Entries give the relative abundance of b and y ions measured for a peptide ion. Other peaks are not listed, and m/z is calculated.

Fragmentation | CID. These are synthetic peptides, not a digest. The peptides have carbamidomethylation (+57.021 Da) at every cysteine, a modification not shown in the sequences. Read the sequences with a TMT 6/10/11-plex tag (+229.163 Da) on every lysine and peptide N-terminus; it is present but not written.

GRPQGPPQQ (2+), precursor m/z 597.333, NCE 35
275.135 <253> y2
287.192 <380> b1
334.706 <253> b4(2+)
363.216 <380> b5(2+)
372.188 <1139> y3
411.743 <886> b6(2+)
443.293 <1772> b2
454.241 <759> y8(2+)
460.269 <1898> b7(2+)
469.241 <2785> y4
524.298 <9999> b8(2+)
526.262 <1645> y5
540.346 <1898> b3
654.321 <127> y6
668.404 <1393> b4
725.426 <1139> b5
751.373 <886> y7
822.478 <633> b6
907.474 <253> y8
919.531 <253> b7
1047.590 <1012> b8

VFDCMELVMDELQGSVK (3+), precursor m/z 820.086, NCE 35
329.239 <230> b1
374.232 <115> y5(2+)
376.276 <9999> y1
475.344 <3103> y2
476.307 <575> b2
562.376 <2988> y3
591.334 <115> b3
618.329 <804> y9(2+)
619.398 <5517> y4
667.863 <345> y10(2+)
724.405 <345> y11(2+)
747.456 <2298> y5
751.365 <230> b4
788.926 <1149> y12(2+)
860.540 <575> y6
882.405 <345> b5
989.583 <115> y7
1011.448 <804> b6
1065.510 <115> y16(2+)
1104.610 <230> y8
1124.532 <920> b7
1223.600 <3103> b8
1235.650 <230> y9
1354.641 <920> b9
1469.668 <115> b10
1598.710 <345> b11
1711.794 <345> b12

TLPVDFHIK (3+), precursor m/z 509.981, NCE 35
313.713 <2700> y3(2+)
376.276 <5497> y1
387.247 <9999> y4(2+)
444.302 <1100> b2
489.360 <7001> y2
520.292 <4399> b7(2+)
542.821 <200> y7(2+)
576.834 <2300> b8(2+)
626.419 <700> y3
640.423 <400> b4
755.450 <7099> b5
902.518 <2600> b6

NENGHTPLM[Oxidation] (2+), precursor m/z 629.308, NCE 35
279.137 <540> y2
376.190 <7026> y3
391.193 <270> b5(2+)
441.717 <810> b6(2+)
473.256 <405> b2
477.238 <1756> y4
490.243 <405> b7(2+)
546.785 <7836> b8(2+)
587.299 <405> b3
614.297 <810> y5
644.320 <270> b4
781.379 <2433> b5
785.361 <135> y7
882.427 <9999> b6
1092.564 <540> b8

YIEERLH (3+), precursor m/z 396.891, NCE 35
156.077 <2800> y1
213.135 <900> y3(2+)
269.161 <8398> y2
277.656 <9999> y4(2+)
342.177 <500> y5(2+)
425.262 <800> y3
460.756 <6899> b5(2+)
506.318 <2700> b2
517.298 <8197> b6(2+)
554.305 <1899> y4
635.360 <7099> b3
683.347 <800> y5
764.403 <400> b4
796.431 <100> y6

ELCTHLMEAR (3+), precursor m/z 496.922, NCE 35
175.119 <600> y1
246.156 <2600> y2
359.213 <800> b1
375.199 <800> y3
378.695 <1100> y6(2+)
429.219 <800> y7(2+)
435.721 <6298> b5(2+)
472.297 <9999> b2
492.263 <200> b6(2+)
506.239 <3300> y4
509.234 <300> y8(2+)
557.783 <1500> b7(2+)
565.776 <600> y9(2+)
619.323 <4699> y5
622.304 <4299> b8(2+)
632.328 <1000> b3
657.823 <1100> b9(2+)
733.375 <1899> b4
756.382 <900> y6
857.430 <200> y7
870.434 <300> b5

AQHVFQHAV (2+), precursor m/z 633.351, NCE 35
326.182 <800> y3
333.200 <100> b4(2+)
406.734 <200> b5(2+)
429.266 <200> b2
454.241 <100> y4
470.764 <1200> b6(2+)
539.293 <7099> b7(2+)
566.325 <900> b3
574.812 <9999> b8(2+)
601.309 <700> y5
665.393 <1200> b4
700.378 <200> y6
812.462 <1100> b5
837.437 <100> y7
940.520 <2400> b6

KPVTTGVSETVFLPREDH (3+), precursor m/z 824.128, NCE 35
383.696 <588> y6(2+)
442.802 <588> b4(2+)
457.230 <588> y7(2+)
493.326 <882> b5(2+)
521.837 <4117> b6(2+)
556.247 <588> y4
557.288 <1470> y9(2+)
571.371 <6173> b7(2+)
587.428 <1470> b1
614.887 <3234> b8(2+)
653.300 <6467> y5
665.325 <1176> y11(2+)
679.408 <7350> b9(2+)
684.481 <588> b2
714.859 <588> y12(2+)
729.932 <9705> b10(2+)
743.370 <1176> y13(2+)
766.384 <5585> y6
779.466 <8822> b11(2+)
783.549 <882> b3
793.894 <588> y14(2+)
844.418 <882> y15(2+)
853.000 <9999> b12(2+)
884.597 <588> b4
893.952 <294> y16(2+)
909.542 <7645> b13(2+)
913.453 <6467> y7
942.479 <882> y17(2+)
958.069 <1176> b14(2+)
985.645 <588> b5
1012.521 <1764> y8
1036.119 <588> b15(2+)
1042.666 <588> b6
1100.641 <1470> b16(2+)
1113.569 <2353> y9
1141.734 <1176> b7
1158.154 <5879> b17(2+)
1228.767 <294> b8
1242.611 <882> y10
1329.643 <1470> y11
1357.809 <294> b9
1485.733 <588> y13

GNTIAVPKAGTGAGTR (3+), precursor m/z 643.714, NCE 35
231.127 <100> y5(2+)
276.167 <200> y2
287.192 <400> b1
333.188 <200> y3
401.235 <600> b2
404.225 <100> y4
461.247 <400> y5
502.282 <2300> b3
524.309 <400> y9(2+)
562.294 <900> y6
572.835 <9999> y10(2+)
615.366 <3300> b4
619.316 <1999> y7
620.395 <4299> b8(2+)
622.370 <6401> y11(2+)
655.913 <1400> b9(2+)
657.888 <1600> y12(2+)
684.424 <1000> b10(2+)
686.403 <5898> b5
690.353 <1600> y8
714.430 <1800> y13(2+)
734.948 <700> b11(2+)
763.459 <500> b12(2+)
764.954 <1100> y14(2+)
785.472 <6000> b6
798.977 <900> b13(2+)
821.976 <900> y15(2+)
827.488 <1000> b14(2+)
878.012 <4699> b15(2+)
1047.611 <200> y9
1144.664 <2300> y10
1243.732 <200> y11
1314.769 <300> y12

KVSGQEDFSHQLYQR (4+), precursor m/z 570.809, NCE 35
175.119 <500> y1
294.218 <167> b1(2+)
303.178 <167> y2
343.752 <333> b2(2+)
387.268 <333> b3(2+)
415.779 <500> b4(2+)
422.725 <1833> y6(2+)
466.241 <1666> y3
479.808 <500> b5(2+)
484.229 <167> y11(3+)
525.284 <1999> b10(3+)
532.246 <333> y13(3+)
539.775 <3332> y8(2+)
544.329 <1833> b6(2+)
565.269 <333> y14(3+)
579.325 <2333> y4
587.428 <167> b1
597.289 <666> y9(2+)
601.843 <9999> b7(2+)
605.665 <1333> b12(3+)
660.019 <833> b13(3+)
661.810 <333> y10(2+)
675.377 <2500> b8(2+)
702.706 <2167> b14(3+)
707.383 <2333> y5
718.893 <4333> b9(2+)
773.529 <666> b3
787.422 <1000> b10(2+)
844.442 <333> y6
847.400 <333> y14(2+)

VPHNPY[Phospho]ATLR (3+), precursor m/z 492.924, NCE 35
175.119 <2500> y1
230.648 <300> y4(2+)
282.179 <4099> b3(2+)
288.203 <900> y2
329.239 <1600> b1
339.200 <8900> b4(2+)
352.162 <300> y5(2+)
387.727 <300> b5(2+)
389.251 <600> y3
400.689 <9999> y6(2+)
426.291 <3501> b2
457.710 <4499> y7(2+)
460.288 <4099> y4
509.241 <200> b6(2+)
526.240 <300> y8(2+)
544.760 <200> b7(2+)
563.350 <3999> b3
574.766 <400> y9(2+)
595.284 <500> b8(2+)
651.826 <700> b9(2+)
677.393 <1600> b4
703.317 <500> y5
800.370 <5200> y6
914.413 <500> y7

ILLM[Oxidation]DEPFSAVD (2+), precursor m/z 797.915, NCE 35
343.254 <1176> b1
391.182 <588> y4
456.338 <588> b2
569.422 <1176> b3
635.304 <4705> y6
716.458 <2352> b4
764.346 <1176> y7
831.485 <588> b5
960.527 <9999> b6
1026.408 <588> y9
1204.649 <1764> b8
1252.577 <1176> y11
1291.681 <1176> b9
1362.718 <1764> b10

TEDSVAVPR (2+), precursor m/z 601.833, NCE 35
175.119 <800> y1
271.176 <300> y5(2+)
272.172 <1200> y2
331.218 <700> b1
371.240 <600> y3
372.206 <300> y7(2+)
442.277 <500> y4
460.260 <1400> b2
541.346 <300> y5
575.287 <9599> b3
628.378 <9999> y6
662.319 <600> b4
743.405 <1400> y7
761.388 <1300> b5
832.425 <3300> b6
872.447 <1000> y8
931.493 <4399> b7
1028.546 <700> b8